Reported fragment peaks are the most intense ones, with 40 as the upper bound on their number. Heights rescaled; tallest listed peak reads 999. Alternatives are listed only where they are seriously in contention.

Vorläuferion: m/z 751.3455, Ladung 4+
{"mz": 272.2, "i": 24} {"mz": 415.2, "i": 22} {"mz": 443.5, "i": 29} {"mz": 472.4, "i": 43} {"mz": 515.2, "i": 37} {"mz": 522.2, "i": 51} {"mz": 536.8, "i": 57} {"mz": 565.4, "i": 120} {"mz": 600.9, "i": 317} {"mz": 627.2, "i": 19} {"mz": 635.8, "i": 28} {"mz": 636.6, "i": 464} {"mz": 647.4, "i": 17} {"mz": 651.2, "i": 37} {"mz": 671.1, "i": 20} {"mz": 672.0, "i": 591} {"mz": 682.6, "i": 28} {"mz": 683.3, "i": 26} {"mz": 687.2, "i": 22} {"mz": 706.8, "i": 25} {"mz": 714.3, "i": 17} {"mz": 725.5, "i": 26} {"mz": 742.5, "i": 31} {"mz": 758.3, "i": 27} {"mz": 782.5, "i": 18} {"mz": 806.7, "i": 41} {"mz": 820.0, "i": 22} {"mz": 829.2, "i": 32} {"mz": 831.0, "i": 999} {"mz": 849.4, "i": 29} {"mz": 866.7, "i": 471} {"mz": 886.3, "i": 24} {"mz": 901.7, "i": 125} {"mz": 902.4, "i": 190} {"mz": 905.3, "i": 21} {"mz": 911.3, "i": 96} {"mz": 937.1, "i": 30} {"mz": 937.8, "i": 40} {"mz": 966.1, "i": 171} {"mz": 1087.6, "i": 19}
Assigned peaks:
y2	272.2
y5	515.2
y8	714.3
y19 2+	831.0
y20 2+	866.7
y21 2+	902.4
y23 2+	966.1
b5	687.2
b6	758.3
b7	829.2
b8	886.3
b11 2+	565.4
b12 2+	600.9
b13 2+	636.6
b14 2+	672.0
Top hit: [+229.1629]-DEAAAAAGGEGAAAPGEQAGGAGAEGAAGGEPR, carrying a sodium ion in place of a proton (+21.982 Da) at an undetermined site 0.40
Observed mass: 3001.353 Da

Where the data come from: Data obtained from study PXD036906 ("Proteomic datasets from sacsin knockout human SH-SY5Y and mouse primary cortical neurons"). Organism of origin: Mus musculus. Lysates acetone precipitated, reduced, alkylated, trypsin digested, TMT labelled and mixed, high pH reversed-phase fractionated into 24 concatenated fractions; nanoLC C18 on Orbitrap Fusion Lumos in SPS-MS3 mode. Protease for the digest: trypsin. Fragmentation | CID. Fragment m/z values are accurate only to about 0.5.